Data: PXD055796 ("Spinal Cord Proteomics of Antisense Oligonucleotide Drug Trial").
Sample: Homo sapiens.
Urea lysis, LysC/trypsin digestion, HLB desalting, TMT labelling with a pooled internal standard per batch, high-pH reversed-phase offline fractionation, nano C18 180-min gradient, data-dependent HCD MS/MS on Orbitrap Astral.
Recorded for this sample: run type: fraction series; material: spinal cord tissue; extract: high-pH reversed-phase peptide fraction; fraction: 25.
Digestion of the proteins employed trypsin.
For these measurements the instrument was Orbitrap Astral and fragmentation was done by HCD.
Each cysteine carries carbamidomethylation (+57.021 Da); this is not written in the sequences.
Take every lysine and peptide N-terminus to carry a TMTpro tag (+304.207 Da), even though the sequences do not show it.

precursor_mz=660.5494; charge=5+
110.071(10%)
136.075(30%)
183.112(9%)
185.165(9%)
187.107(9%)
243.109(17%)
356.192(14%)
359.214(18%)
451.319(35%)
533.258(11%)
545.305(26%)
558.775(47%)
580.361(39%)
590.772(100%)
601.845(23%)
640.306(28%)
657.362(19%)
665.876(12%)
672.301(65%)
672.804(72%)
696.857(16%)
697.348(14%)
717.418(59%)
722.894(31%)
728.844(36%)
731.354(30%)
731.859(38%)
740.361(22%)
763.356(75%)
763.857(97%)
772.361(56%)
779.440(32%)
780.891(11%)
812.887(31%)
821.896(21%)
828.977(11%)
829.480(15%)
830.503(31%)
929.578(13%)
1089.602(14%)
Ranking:
1) RM[+15.9949]PCAEDYLSVVLNQLCVLHEK	0.99
PTMs: oxidation on M2
Molecular formula: C131[13C]14H238N34[15N]4O42S3
Precursor mass error: -1.9 ppm
Intensity explained: 82%
Bond coverage: 16 of 21
Protein: Albumin (ALB, P02768)
Protein positions: 469-490
Species: Homo sapiens
Neutral mass: 3297.711 Da
Order not shown by the fragments: R1-E6
Matched peaks:
451.319: y1+
580.361: y2+
717.418: y3+
359.214: y3++
830.503: y4+
929.578: y5+
1089.602: y6+
545.305: y6++
601.845: y7++
665.876: y8++
722.894: y9++
779.440: y10++
828.977: y11++
533.258: b6++
590.772: b7++
672.301: b8++
728.844: b9++
772.361: b10++
821.896: b11++
657.362: y8-NH3++
763.356: b10-H2O++
763.857: b10-NH3++
812.887: b11-H2O++
187.107: int. SV
243.109: int. NQ
356.192: int. LNQ
110.071: imm. H
136.075: imm. Y
672.804: b8++ isotope
829.480: y11++ isotope